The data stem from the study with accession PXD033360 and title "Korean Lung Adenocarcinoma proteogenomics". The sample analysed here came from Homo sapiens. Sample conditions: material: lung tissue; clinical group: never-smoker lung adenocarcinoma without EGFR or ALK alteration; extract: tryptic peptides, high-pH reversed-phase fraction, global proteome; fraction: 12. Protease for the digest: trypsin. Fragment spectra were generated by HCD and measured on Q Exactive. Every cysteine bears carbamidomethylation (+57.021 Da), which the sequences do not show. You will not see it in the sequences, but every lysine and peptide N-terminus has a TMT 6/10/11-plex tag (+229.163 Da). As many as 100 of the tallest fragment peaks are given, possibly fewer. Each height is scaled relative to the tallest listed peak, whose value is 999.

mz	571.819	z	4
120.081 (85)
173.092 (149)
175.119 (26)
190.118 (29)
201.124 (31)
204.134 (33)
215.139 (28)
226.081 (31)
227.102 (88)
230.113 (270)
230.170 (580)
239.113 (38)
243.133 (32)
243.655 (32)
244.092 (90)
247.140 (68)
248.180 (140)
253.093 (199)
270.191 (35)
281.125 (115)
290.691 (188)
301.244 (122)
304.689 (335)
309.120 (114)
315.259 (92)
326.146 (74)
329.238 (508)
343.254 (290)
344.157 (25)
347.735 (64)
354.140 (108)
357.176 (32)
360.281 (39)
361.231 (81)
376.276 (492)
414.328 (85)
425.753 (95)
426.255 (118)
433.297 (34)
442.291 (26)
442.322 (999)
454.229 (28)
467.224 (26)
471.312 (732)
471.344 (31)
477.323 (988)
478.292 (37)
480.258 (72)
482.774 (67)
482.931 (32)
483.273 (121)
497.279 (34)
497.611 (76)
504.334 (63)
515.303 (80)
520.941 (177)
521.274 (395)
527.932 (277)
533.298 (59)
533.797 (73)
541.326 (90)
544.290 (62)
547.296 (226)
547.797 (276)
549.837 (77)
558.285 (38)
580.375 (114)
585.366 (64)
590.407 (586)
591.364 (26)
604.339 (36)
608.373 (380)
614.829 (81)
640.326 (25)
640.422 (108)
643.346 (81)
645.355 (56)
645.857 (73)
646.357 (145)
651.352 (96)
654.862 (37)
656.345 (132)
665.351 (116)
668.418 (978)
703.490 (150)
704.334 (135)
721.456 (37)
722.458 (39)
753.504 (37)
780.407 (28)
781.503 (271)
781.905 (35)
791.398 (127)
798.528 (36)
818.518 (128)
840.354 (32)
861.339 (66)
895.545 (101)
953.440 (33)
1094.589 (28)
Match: LQHLENELTHDIITK with a sodium ion in place of a proton (+21.982 Da) (unlocalised)
Confidence in the match: probable, 90%
Could also be: none
From protein: Alpha-1-antitrypsin (SERPINA1, P01009)
Taxon: Homo sapiens
Labelled peaks:
- intact tag, 230.170
- b3 2+, 304.689
- a1, 315.259
- b1, 343.254
- internal-THD, 354.140
- internal-LEN, 357.176
- b4 2+, 361.231
- y1, 376.276
- b5 2+, 425.753
- internal-LTHD, 467.224
- b2, 471.312
- y2, 477.323
- y6 2+, 478.292
- b6 2+, 482.774
- b11 3+, 527.932
- b7 2+, 558.285
- a3, 580.375
- y3, 590.407
- b3, 608.373
- b8 2+, 614.829
- b9-H2O 2+, 656.345
- b9 2+, 665.351
- y4, 703.490
- b4, 721.456
- b11 2+, 791.398
- y5, 818.518